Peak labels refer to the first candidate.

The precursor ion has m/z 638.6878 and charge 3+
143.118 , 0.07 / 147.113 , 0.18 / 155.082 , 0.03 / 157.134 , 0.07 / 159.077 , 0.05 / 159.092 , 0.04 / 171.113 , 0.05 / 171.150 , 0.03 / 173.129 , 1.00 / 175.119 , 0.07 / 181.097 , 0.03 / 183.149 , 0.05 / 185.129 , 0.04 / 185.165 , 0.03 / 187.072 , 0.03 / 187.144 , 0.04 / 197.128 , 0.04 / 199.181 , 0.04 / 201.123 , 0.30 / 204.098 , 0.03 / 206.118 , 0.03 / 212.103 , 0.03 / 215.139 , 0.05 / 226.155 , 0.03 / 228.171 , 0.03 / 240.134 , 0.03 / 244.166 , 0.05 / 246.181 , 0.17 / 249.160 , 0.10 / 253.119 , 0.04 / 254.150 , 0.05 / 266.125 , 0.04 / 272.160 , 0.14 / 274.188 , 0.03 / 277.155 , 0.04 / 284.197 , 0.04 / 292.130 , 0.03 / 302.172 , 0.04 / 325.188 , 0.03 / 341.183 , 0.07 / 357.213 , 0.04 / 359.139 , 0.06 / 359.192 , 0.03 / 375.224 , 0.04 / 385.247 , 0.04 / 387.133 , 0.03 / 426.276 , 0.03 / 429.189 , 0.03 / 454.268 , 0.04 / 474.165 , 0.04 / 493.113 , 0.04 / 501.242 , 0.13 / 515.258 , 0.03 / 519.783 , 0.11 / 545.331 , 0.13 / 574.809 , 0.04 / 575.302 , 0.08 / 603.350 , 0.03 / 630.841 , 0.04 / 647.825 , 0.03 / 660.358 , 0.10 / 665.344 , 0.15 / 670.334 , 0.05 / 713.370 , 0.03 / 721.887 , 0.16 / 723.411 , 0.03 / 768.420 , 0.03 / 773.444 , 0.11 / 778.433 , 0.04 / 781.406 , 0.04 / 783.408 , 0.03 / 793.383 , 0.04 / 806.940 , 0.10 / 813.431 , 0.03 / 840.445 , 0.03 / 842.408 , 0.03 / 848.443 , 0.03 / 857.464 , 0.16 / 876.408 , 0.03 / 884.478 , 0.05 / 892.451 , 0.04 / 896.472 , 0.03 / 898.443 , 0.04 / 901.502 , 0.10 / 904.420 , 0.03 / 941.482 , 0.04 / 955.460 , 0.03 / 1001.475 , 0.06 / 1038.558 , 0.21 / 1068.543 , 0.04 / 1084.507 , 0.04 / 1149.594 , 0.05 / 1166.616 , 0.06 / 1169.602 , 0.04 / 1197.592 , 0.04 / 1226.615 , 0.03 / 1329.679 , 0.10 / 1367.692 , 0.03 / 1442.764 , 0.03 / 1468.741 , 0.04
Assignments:
ion	m/z
y1 +K	147.113
y2 +V	246.181
y3 +E	375.224
y5 +GL	545.331
y6 +D	660.358
y7 +I	773.444
y8 +Q	901.502
y9 +H	1038.558
y9++	519.783
y10 +Q	1166.616
y11 +Y	1329.679
y11++	665.344
y12 +I	1442.764
y12++	721.887
y13++ +I	778.433
y14++ +G	806.940
y15++ +T	857.464
b2 +SL	201.123
b3 +T	302.172
b4 +G	359.192
y2-H2O	228.171
y3-H2O	357.213
y10-NH3	1149.594
y10-H2O++	574.809
y10-NH3++	575.302
y12-NH3++	713.370
b4-H2O	341.183
b5-H2O	454.268
a2	173.129
internal-GI-CO	143.118
internal-TG	159.077
internal-GI	171.113
internal-LT-CO	187.144
internal-LT-H2O	197.128
internal-LT	215.139
internal-IY-CO	249.160
internal-LTG-H2O	254.150
internal-QH	266.125
internal-LTG	272.160
internal-IY	277.155
internal-GII	284.197
internal-YQ	292.130
internal-LTGI	385.247
internal-YQH	429.189
Putative IDs:
1. SLTGIIYQHQIDGLEVK	99%
Molecular formula: C86H140N22O27; Theoretical neutral mass: 1913.0258 Da; Mass error: +8.2 ppm; Share of listed intensity explained: 68%; Cleavages seen: 14 of 16; Source protein: 2-oxoglutarate-dependent dioxygenase AOP3 (AOP3, Q9ZTA1); Residues: 283-299; Taxon: Arabidopsis thaliana; Order not fixed by the main ion series: S1-L2, G13-L14

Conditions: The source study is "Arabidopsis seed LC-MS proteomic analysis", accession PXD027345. Sample origin: Arabidopsis thaliana. Sample conditions: strain: Columbia-0; material: germinating seeds; genotype: wild type; extract: total protein, chloroform/methanol precipitation, tryptic digest. The digestion used trypsin. The measurements used Q Exactive HF as the mass spectrometer and HCD for fragmentation.